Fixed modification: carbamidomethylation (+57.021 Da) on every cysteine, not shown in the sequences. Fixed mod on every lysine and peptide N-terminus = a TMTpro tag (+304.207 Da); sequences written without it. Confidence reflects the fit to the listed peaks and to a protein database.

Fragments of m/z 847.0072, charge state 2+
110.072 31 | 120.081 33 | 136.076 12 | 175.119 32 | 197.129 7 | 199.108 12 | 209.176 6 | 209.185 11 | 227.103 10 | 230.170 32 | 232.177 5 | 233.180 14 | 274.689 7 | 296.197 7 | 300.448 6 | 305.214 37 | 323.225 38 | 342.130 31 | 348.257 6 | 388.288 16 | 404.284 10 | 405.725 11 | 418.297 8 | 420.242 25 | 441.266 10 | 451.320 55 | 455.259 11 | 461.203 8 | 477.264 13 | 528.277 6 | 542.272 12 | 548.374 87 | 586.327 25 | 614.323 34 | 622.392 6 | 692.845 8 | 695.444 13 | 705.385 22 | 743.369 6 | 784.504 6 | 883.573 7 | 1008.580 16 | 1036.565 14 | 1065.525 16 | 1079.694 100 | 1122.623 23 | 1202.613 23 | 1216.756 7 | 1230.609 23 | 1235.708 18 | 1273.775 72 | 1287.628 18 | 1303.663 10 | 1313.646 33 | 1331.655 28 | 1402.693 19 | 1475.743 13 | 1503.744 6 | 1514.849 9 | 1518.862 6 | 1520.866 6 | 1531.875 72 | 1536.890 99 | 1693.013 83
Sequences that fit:
#1 DGHPVVVNILIGR (prob. 0.99)
PTMs: only the fixed ones; Elemental formula: C70[13C]7H130N20[15N]2O20; Intensity explained: 38%; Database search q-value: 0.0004; Protein match: 2-hydroxyacyl-CoA lyase 2 (ILVBL, A1L0T0); Species: Homo sapiens; Order not shown by the fragments: P4-V5, L10-G12
Peaks accounted for:
ion	m/z
y10	1079.69
p	1693.01
y12	1273.78
whole tag	305.21
b3	614.32
y1	175.12
H immonium	110.07
b1	420.24
a3	586.33
b8	1122.62
b9	1235.71
b7	1008.58
b2	477.26
b6++	455.26
y11	1216.76
y8	883.57
int PVV	296.20
y7	784.50
int PVVVNI	622.39

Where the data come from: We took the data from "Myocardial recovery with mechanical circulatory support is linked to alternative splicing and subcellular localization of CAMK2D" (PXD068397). Sample origin: Homo sapiens. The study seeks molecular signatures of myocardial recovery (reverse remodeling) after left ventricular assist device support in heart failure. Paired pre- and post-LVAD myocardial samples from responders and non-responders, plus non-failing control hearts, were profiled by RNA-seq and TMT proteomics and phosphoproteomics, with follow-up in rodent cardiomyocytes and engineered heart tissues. Cleaved with trypsin. Spectrometer: Q Exactive HF-X. Charge deconvolution was applied to those fragments whose charge was readable.